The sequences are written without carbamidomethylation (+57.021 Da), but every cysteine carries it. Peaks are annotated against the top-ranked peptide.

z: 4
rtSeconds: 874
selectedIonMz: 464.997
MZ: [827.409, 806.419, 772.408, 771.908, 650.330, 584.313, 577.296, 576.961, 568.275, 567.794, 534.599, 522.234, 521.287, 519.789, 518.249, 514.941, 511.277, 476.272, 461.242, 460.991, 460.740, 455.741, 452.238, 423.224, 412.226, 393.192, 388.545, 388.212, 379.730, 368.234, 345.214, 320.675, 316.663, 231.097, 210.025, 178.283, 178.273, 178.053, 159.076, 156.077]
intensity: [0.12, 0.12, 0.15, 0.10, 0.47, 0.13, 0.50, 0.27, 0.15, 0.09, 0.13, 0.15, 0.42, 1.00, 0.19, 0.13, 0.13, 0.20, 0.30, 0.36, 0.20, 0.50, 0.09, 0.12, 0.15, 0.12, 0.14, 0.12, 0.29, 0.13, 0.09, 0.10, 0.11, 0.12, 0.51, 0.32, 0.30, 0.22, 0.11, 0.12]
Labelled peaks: 521.287: y4; 650.330: y5; 806.419: y7; 452.238: y8^2; 771.908: y13^2; 514.941: y13^3; 576.961: y15^3; 316.663: y5-18^2; 460.740: precursor-17^4; 460.991: precursor-17^4 13C; 461.242: precursor-17^4 13C2; 577.296: y15^3 13C; 772.408: y13^2 13C
Top hit: KGEPEREKPGVESMRK
Match confidence: very likely
Mods: none | Chemical formula: C77H133N25O26S | Bonds covered: 6 of 15 | Order not shown by the fragments: G2-E3, P4-K8, G10-V11, S13-K16

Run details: The study covers Homo sapiens and Mus musculus. Conditions of this sample: genotype: JMJD5 catalytically dead mutant. enzyme=trypsin. MS instrument: Orbitrap Fusion Lumos | fragmentation: HCD.